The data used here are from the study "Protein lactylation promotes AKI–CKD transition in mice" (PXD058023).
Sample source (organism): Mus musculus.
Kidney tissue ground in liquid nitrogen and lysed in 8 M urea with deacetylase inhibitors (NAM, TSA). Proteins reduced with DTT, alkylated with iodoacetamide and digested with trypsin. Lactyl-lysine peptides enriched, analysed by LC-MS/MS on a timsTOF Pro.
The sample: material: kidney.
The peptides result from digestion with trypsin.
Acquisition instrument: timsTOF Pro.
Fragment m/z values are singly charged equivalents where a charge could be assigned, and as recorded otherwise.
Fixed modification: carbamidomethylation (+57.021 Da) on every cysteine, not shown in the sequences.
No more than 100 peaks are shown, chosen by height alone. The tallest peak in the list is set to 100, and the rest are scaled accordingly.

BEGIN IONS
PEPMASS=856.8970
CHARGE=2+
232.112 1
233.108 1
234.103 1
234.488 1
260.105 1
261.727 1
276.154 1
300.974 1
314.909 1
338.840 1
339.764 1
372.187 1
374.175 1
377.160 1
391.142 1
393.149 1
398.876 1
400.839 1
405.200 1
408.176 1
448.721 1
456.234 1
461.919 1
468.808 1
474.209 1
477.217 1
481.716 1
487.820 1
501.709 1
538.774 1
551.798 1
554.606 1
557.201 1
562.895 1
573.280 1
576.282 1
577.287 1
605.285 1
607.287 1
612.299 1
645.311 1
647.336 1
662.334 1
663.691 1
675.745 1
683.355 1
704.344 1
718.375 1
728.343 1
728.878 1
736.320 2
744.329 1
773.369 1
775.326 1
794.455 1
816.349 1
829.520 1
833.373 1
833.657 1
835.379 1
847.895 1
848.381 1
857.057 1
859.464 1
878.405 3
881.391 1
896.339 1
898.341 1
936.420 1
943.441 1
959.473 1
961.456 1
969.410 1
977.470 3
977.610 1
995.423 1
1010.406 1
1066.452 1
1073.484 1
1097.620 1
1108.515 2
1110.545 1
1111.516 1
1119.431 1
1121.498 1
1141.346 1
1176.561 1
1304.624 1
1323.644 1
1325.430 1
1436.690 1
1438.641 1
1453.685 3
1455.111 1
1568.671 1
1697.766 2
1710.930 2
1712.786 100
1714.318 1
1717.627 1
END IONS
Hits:
#1 CVMK[hydroxyisobutyryl]MVCANKEEK - long shot
Fragment annotation:
a2: 232.11
b2: 260.11
y2: 276.15
y3: 405.20
a4: 577.29
b4: 605.29
y5: 647.34
y6: 718.38
b5: 736.32
b12-NH3++: 775.33
precursor-H2O++: 847.90
precursor-NH3++: 848.38
y7: 878.41
y8: 977.47
b7: 995.42
b8: 1066.45
y9: 1108.52
y10-H2O: 1304.62
y11: 1453.69
precursor: 1712.79